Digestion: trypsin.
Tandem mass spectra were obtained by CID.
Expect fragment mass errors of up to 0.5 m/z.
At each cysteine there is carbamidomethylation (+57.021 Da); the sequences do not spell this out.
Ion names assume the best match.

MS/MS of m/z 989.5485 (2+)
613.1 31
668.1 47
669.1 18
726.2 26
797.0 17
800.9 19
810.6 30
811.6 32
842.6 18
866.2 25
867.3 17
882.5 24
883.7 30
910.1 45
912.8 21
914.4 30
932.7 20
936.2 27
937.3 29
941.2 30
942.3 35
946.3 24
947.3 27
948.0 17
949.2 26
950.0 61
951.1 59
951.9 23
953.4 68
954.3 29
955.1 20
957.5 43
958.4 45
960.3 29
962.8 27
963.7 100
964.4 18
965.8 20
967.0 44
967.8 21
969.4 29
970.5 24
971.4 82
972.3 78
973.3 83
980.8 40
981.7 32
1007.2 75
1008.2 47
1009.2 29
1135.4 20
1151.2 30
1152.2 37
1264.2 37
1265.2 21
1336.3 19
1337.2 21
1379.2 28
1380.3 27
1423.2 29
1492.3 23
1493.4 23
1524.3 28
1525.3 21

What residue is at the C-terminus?
Lysine, written K.

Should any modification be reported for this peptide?
No modification to report.

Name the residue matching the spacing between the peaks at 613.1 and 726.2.
Gap: 113.1 | Match: leucine or isoleucine (L/I) | Residue mass: 113.1

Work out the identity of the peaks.
613.1 is y5, 726.2 is y6 +I, 797.0 is y7 +A, 910.1 is y8 +L, 1007.2 is y9 +P, 1135.4 is y10 +Q, 1264.2 is y11 +E, 1379.2 is y12 +D, 1492.3 is y13 +I, 882.5 is y16++ +GTI, 932.7 is y17++ +T, 971.4 is b9, 1008.2 is y9 iso1, 1265.2 is y11 iso1, 1380.3 is y12 iso1, 1493.4 is y13 iso1

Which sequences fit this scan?
ITGTIIDEQPLAIHTIDK 99%